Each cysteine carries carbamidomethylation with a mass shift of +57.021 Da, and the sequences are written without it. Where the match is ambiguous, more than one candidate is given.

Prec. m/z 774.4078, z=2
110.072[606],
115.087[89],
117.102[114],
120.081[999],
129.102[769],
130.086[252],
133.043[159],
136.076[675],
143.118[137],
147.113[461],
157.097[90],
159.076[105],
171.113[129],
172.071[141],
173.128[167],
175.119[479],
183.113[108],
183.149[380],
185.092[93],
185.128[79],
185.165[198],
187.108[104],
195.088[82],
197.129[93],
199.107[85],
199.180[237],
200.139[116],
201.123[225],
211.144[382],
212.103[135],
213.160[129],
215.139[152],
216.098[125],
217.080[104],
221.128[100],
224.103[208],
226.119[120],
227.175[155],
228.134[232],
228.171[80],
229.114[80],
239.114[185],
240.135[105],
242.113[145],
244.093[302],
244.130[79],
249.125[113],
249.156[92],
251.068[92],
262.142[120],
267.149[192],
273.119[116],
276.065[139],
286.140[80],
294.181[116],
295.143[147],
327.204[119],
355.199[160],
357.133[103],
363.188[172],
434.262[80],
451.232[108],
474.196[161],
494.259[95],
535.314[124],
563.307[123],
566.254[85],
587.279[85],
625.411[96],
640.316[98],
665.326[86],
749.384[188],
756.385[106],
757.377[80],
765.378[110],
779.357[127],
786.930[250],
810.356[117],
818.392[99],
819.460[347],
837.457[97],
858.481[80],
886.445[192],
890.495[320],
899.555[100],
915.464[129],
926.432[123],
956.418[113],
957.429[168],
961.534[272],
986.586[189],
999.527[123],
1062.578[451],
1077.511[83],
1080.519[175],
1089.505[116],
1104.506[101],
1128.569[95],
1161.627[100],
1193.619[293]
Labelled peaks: 129.102: y1-H2O, 130.086: y1-NH3, 147.113: y1, 224.103: b3-H2O, 242.113: b3, 327.204: a4, 355.199: b4, 434.262: y4, 535.314: y5, 587.279: b6, 640.316: b7-H2O, 819.460: y8, 890.495: y9, 961.534: y10, 1062.578: y11, 1193.619: y12
Ranked matches:
  GSPLMTAAGQVTSSLK [0.99]
Molecular formula: C65H114N18O23S
Error: -0.9 ppm
Protein match: Tyrosine--tRNA ligase (PMEA_00009030, A0AAU9WPR4)
Location: 560-575
Neutral mass: 1546.801 Da
Residues whose order the peaks leave open: G1-P3, G9-V11, S13-L15

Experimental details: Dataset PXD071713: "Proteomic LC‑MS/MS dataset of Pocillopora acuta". The sample was sourced from Pocillopora acuta. The sample: material: whole larvae (pool of 10); time: stage 4 settler. The protease used was trypsin. The spectra come from Q Exactive HF, and fragmentation was by HCD.